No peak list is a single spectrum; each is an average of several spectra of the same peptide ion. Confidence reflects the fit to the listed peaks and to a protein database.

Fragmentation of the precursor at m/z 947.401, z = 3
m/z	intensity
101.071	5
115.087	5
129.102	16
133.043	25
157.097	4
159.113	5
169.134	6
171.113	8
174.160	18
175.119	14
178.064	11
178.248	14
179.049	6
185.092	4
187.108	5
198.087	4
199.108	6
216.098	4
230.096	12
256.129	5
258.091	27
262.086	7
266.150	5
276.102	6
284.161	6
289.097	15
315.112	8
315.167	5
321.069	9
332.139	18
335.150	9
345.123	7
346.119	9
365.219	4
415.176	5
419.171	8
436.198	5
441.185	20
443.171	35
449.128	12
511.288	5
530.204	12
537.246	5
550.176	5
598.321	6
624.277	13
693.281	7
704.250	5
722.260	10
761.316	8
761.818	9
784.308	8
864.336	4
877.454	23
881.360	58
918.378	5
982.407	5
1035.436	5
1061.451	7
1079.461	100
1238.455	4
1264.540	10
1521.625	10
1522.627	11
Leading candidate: ATTC(+57.02)C(+57.02)QPVSVQSPC(+57.02)GQPTPC(+57.02)STTC(+57.02)R 99%
PTMs: carbamidomethylation on C4, carbamidomethylation on C5, carbamidomethylation on C14, carbamidomethylation on C20 and carbamidomethylation on C24
Formula: C110H182N36O42S5
Bond coverage: 13 of 24
Residues whose order the peaks leave open: A1-Q6, P7-V8, S9-S12, P13-C14, G15-Q16
Peak labels: 101.071 -> imm(Q) | 133.043 -> imm(C(cam)) | 157.097 -> SP-CO internal | 159.113 -> VS-CO internal | 171.113 -> PT-CO internal | 175.119 -> y1 | 185.092 -> SP internal | 187.108 -> VS internal | 198.087 -> QS-H2O internal | 199.108 -> PT internal | 216.098 -> QS internal | 230.096 -> PC(+57.02)-CO internal | 256.129 -> b3-H2O | 258.091 -> PC(+57.02) internal | 262.086 -> TC(+57.02) internal | 266.150 -> PVS-H2O internal | 284.161 -> PVS internal | 289.097 -> C(+57.02)Q internal | 315.112 -> PC(+57.02)G internal | 315.167 -> SVQ internal | 321.069 -> C(+57.02)C(+57.02) internal | 335.150 -> y2 | 345.123 -> SPC(+57.02) internal | 346.119 -> C(+57.02)GQ internal | 419.171 -> y3-NH3 | 436.198 -> y3 | 441.185 -> y7^2 | 443.171 -> PC(+57.02)GQ internal | 449.128 -> C(+57.02)C(+57.02)Q internal | 511.288 -> PVSVQ internal | 537.246 -> y4 | 550.176 -> TC(+57.02)C(+57.02)Q internal | 598.321 -> PVSVQS internal | 624.277 -> y5 | 704.250 -> b6-H2O | 722.260 -> b6 | 761.316 -> y13^2 | 761.818 -> y13^2 M+1 | 784.308 -> y6 | 864.336 -> y7-NH3 | 881.360 -> y7 | 918.378 -> b8 | 982.407 -> y8 | 1061.451 -> y9-H2O | 1079.461 -> y9 | 1264.540 -> y11 | 1521.625 -> y13 | 1522.627 -> y13 M+1

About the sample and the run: Sample from Homo sapiens. These are HCD spectra.